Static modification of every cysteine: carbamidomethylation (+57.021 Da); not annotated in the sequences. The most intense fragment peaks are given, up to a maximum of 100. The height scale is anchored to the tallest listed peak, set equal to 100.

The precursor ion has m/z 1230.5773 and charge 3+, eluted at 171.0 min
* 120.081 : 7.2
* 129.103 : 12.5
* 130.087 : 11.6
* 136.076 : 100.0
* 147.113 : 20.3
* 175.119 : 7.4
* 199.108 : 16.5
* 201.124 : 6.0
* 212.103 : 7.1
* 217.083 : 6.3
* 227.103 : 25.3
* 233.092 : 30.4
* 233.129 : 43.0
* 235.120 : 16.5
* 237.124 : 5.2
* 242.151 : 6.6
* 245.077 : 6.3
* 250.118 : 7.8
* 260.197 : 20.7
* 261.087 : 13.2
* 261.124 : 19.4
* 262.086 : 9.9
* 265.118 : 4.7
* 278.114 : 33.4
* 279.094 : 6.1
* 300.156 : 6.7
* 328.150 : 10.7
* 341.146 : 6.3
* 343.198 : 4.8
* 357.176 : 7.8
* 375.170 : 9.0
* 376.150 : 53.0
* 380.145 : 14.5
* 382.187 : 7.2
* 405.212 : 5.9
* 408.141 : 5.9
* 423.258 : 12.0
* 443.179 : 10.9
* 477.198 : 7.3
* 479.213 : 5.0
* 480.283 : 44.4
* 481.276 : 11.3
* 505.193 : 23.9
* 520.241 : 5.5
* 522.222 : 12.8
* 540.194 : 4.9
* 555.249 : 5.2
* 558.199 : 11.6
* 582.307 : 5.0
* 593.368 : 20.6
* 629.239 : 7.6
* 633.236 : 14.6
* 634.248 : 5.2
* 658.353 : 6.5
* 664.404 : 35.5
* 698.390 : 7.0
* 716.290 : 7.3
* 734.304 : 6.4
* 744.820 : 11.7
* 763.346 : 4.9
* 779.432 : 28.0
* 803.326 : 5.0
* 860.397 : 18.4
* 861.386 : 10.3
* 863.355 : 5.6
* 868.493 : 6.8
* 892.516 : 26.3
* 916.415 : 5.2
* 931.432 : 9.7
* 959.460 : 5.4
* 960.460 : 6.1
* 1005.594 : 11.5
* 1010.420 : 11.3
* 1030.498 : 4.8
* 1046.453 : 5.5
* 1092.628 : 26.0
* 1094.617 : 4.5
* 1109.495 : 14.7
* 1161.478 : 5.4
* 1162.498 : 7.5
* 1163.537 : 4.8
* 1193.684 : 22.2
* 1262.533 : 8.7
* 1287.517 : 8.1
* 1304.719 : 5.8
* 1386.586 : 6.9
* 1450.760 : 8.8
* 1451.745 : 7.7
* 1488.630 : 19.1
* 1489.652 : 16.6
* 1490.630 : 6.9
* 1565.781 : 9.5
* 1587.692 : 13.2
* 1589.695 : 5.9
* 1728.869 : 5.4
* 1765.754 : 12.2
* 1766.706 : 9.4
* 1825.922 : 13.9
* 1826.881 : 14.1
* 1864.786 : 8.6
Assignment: YNPETDDAPHFVTYDVPYDEQTSLLDALGYIK
Confidence in the match: confident, 99%
Calculated mass: 3688.7097 Da; Mass error: +0.1 ppm; Backbone bonds with an ion: 20 of 31; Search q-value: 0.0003; Neutral mass: 3688.710 Da; Order not shown by the fragments: Y1-N2, E4-F11, T13-D15, E20-Q21
Fragment annotation:
147.113  y1+
260.197  y2+
423.258  y3+
480.283  y4+
593.368  y5+
664.404  y6+
779.432  y7+
892.516  y8+
1005.594  y9+
1092.628  y10+
1193.684  y11+
1450.760  y13+
1565.781  y14+
1728.869  y15+
1825.922  y16+
278.114  b2+
375.170  b3+
1287.517  b11+
1386.586  b12+
1765.754  b15+
1864.786  b16+
129.103  y1-H2O+
130.087  y1-NH3+
1304.719  y12-NH3+
261.087  b2-NH3+
250.118  a2+
199.108  PE-CO internal
201.124  VT internal
212.103  NP internal
217.083  TD internal
227.103  PE internal
233.129  PY-CO internal
235.120  PH internal
237.124  TY-CO internal
242.151  ALG internal
245.077  DE internal
261.124  PY internal
265.118  TY internal
300.156  LDA internal
328.150  PET internal
341.146  NPE internal
357.176  DALG internal
376.150  PYD internal
380.145  TYD internal
382.187  PHF internal
405.212  ALGY internal
408.141  YDE internal
443.179  PETD internal
479.213  VTYD internal
505.193  PYDE internal
582.307  PHFVT internal
629.239  PETDDA internal
734.304  PYDEQT internal
120.081  immonium F
136.076  immonium Y

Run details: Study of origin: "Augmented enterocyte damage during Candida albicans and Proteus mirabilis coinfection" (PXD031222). The study covers Candida albicans and Proteus mirabilis HI4320. Pellets were bead-beaten in SDS lysis buffer; supernatants were concentrated on C4 SPE. Proteins were reduced, alkylated, acetone-precipitated and digested with trypsin/LysC. Nano-LC on a 50 cm C18 column, positive ESI, Q Exactive HF data-dependent Top15 HCD, label-free. The protease used was trypsin. Spectra from Q Exactive HF.